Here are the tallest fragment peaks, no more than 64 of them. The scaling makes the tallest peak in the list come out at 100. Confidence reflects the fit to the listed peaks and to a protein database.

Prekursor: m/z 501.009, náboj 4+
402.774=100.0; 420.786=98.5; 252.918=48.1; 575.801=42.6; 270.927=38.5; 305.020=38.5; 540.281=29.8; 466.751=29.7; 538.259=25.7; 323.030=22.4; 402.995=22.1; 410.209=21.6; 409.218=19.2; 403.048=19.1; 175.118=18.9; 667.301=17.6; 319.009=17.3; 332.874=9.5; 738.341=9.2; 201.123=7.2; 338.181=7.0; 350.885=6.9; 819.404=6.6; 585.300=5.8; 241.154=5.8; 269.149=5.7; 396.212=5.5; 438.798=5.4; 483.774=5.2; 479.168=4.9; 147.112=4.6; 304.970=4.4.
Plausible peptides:
1. RGELEPHLFAIAEEAYR	near certain, 99%
Calculated mass: 2000.0116 Da
Protein match: Myosin-2 (MYO2, P19524)
Location: 133-149
Species: Saccharomyces cerevisiae
Labelled peaks:
175.118  y(1)
338.181  y(2)
409.218  y(3)
410.209  b(7)++
466.751  b(8)++
538.259  y(4)
540.281  b(9)++
575.801  b(10)++
585.300  b(5)
667.301  y(5)
738.341  y(6)
819.404  b(7)

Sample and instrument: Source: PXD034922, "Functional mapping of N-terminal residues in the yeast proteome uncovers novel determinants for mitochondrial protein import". The sample was obtained from Saccharomyces cerevisiae. Sample details: strain: BY4741; material: cells; genotype: NAT3-protein A tagged; treatment: bait Nat3p (NatB); extract: IgG affinity purification of translating ribosomes (sel-TRAP). Digestion: trypsin. Spectra were acquired by HCD fragmentation; the instrument was Q Exactive.